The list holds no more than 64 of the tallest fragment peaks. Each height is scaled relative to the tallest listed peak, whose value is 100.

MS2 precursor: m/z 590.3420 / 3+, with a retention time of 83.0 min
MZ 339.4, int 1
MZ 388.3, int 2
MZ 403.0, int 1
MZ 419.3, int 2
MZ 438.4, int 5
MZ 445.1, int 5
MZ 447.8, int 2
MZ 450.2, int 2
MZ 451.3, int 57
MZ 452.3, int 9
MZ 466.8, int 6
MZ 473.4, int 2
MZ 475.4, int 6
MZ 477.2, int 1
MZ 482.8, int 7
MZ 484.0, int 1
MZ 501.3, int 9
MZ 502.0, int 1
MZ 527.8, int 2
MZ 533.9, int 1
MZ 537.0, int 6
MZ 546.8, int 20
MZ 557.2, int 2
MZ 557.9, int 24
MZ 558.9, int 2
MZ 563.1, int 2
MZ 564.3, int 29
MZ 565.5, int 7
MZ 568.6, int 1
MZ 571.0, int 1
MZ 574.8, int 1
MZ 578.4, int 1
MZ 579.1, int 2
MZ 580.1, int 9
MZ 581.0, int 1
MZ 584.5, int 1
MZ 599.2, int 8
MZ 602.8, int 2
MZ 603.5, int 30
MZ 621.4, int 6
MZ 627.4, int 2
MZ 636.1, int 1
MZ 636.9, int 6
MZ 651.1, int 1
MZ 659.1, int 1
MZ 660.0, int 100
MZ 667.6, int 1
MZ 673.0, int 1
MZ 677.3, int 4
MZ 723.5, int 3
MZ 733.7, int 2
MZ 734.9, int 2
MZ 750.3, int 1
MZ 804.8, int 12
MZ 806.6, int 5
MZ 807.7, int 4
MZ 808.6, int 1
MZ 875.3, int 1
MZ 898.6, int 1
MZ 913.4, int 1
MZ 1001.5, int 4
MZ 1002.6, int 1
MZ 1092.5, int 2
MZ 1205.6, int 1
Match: [TMTpro]-IQEEAGC[Carbamidomethyl]LIK[TMTpro]
How sure: firm
Next best: -
Precursor neutral mass: 1768.004 Da
Peak identities: 438.4 [b5^2] | 451.3 [y1] | 452.3 [y1 M+1] | 466.8 [b6^2] | 546.8 [b7^2] | 564.3 [y2] | 603.5 [b8^2] | 660.0 [b9^2] | 677.3 [y3] | 1092.5 [b7]

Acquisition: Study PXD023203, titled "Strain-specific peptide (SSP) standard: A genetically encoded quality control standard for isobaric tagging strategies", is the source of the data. Material from Mus musculus was analysed. Conditions of this sample: material: liver; mixed channels: liver from 8 mouse strains (129S1/SvImJ, A/J, C57BL/6J, CAST/EiJ, NOD/ShiLtJ, NZO/HlLtJ, PWK/PhJ, WSB/EiJ). The protein sample was treated with trypsin for digestion. Fragment spectra were generated by CID and measured on Orbitrap Eclipse. Expect fragment mass errors of up to 0.5 m/z.